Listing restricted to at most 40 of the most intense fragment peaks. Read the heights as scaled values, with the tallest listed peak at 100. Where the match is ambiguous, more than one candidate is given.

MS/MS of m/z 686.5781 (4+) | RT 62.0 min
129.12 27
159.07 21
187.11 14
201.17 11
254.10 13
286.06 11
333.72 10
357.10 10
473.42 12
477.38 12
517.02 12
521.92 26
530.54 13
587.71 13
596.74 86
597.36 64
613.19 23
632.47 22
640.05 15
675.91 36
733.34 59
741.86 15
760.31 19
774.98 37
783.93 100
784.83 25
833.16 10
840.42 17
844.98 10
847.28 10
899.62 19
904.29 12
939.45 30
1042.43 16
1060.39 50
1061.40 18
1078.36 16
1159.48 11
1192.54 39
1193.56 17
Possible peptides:
1. DVNHFFSGSSVTDSAPGVFESVSSRK - 90%
Monoisotopic mass: 2742.2885 Da | Matched intensity: 66% | Bond coverage: 11 of 25 | Measured neutral mass: 2742.283 Da | Order not shown by the fragments: D1-F5, P16-V18, F19-K26
Annotation:
129.12 27 y1-H2O
159.07 21 ?
187.11 14 a2
201.17 11 ?
254.10 13 ?
286.06 11 y2-NH3
333.72 10 ?
357.10 10 ?
473.42 12 ?
477.38 12 ?
517.02 12 ?
521.92 26 ?
530.54 13 ?
587.71 13 ?
596.74 86 y11^2+
597.36 64 ?
613.19 23 b5
632.47 22 y12^2+
640.05 15 b12^2+
675.91 36 y13^2+
733.34 59 y14^2+
741.86 15 ?
760.31 19 b6
774.98 37 y15-H2O^2+
783.93 100 y15^2+
784.83 25 ?
833.16 10 y16^2+
840.42 17 ?
844.98 10 ?
847.28 10 b7
899.62 19 ?
904.29 12 b8
939.45 30 y8
1042.43 16 ?
1060.39 50 b10-H2O
1061.40 18 ?
1078.36 16 b10
1159.48 11 b11-H2O
1192.54 39 y11
1193.56 17 y11 iso1

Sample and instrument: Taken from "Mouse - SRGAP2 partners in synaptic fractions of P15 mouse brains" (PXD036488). Sampled organism(s): Mus musculus. Sample details: strain: Swiss; material: brain synaptic membrane fraction; time: postnatal day 15; extract: co-immunoprecipitation, on-bead tryptic digest. Cleaved with trypsin. The measurements used Orbitrap Fusion as the mass spectrometer and HCD for fragmentation. Fragment m/z values are accurate only to about 0.5.